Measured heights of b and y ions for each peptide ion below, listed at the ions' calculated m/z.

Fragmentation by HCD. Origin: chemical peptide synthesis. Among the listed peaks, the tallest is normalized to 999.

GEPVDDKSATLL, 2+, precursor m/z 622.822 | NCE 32
132.10 <169> (y1+) / 187.07 <188> (b2+) / 245.19 <208> (y2+) /
284.12 <70> (b3+) / 346.23 <15> (y3+) / 383.19 <17> (b4+) /
498.22 <7> (b5+) / 500.73 <14> (b10++) / 529.79 <999> (y10++) /
632.40 <52> (y6+) / 741.34 <11> (b7+) / 747.42 <102> (y7+) /
828.37 <13> (b8+) / 862.45 <535> (y8+) / 899.41 <29> (b9+) /
961.52 <194> (y9+) / 1000.46 <116> (b10+) / 1058.57 <181> (y10+) /
1113.54 <27> (b11+)

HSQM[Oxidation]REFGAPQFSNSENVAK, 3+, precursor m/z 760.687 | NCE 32
147.11 <90> (y1+) / 216.13 <29> (y4++) / 218.15 <121> (y2+) /
225.10 <75> (b2+) / 317.22 <31> (y3+) / 431.26 <28> (y4+) /
495.22 <31> (b8++) / 530.74 <132> (b9++) / 560.30 <13> (y5+) /
579.26 <13> (b10++) / 610.80 <144> (y11++) / 643.29 <103> (b11++) /
716.82 <49> (b12++) / 761.38 <999> (y7+) / 848.41 <96> (y8+) /
925.40 <43> (b16++) / 982.42 <57> (b17++) / 989.43 <17> (b8+) /
995.48 <108> (y9+) / 1028.48 <17> (y18++) / 1031.96 <16> (b18++) /
1060.46 <95> (b9+) / 1067.47 <35> (b19++) / 1072.00 <55> (y19++) /
1123.54 <25> (y10+) / 1220.59 <42> (y11+)

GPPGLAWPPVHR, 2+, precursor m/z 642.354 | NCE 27
155.08 <313> (b2+) / 175.12 <86> (y1+) / 252.13 <95> (b3+) /
422.24 <194> (b5+) / 493.28 <247> (b6+) / 565.32 <116> (y10++) /
605.35 <999> (y5+) / 613.84 <187> (y11++) / 679.36 <456> (b7+) /
791.43 <512> (y6+) / 862.47 <326> (y7+) / 1032.57 <168> (y9+) /
1129.63 <610> (y10+)